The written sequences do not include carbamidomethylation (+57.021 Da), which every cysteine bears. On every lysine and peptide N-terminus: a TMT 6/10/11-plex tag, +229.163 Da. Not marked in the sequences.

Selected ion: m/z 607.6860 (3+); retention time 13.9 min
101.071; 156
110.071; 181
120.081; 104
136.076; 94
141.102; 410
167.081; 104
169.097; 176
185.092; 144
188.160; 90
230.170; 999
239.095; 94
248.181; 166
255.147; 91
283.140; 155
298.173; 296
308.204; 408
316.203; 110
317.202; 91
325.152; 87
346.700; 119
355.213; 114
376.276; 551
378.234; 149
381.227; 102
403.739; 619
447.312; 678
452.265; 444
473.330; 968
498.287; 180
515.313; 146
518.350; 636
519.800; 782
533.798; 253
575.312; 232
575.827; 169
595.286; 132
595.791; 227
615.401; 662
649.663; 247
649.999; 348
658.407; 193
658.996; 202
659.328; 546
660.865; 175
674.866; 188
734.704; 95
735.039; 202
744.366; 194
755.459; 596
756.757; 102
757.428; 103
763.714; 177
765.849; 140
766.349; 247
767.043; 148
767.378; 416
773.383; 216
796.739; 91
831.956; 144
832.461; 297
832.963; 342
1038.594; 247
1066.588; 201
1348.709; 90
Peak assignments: 101.071 is imm Q, 136.076 is imm Y, 230.170 is cleaved tag, 283.140 is int(PGQ), 298.173 is b3-17^2, 346.700 is b4-17^2, 355.213 is b4^2, 376.276 is y1, 378.234 is y5^2, 403.739 is b5^2, 452.265 is b6^2, 473.330 is y2, 498.287 is b2-17, 515.313 is b2, 533.798 is b7^2, 658.407 is y4, 674.866 is b10^2, 755.459 is y5, 1038.594 is a7, 1066.588 is b7, 1348.709 is b10
ID: ERPPPPYPGQPK, 99%
Modified residues: only the fixed ones; Calculated monoisotopic mass: 1820.0350 Da; Precursor mass error: +0.6 ppm; Share of listed intensity explained: 40%; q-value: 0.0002; From protein: Rho GTPase activating protein 6 (ARHGAP6, A0A8V0XDQ1); Residues: 724-735; Taxon: Gallus gallus; Observed mass: 1820.036 Da

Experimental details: The specimen is from Gallus gallus. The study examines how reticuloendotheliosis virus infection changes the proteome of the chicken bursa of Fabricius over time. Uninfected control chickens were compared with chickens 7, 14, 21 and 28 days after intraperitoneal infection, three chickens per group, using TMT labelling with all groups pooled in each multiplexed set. Conditions of this sample: strain: specific-pathogen-free chicken; material: bursa of Fabricius; fraction: 5. For digestion, trypsin was used. Which instrument and fragmentation? Q Exactive Plus and HCD.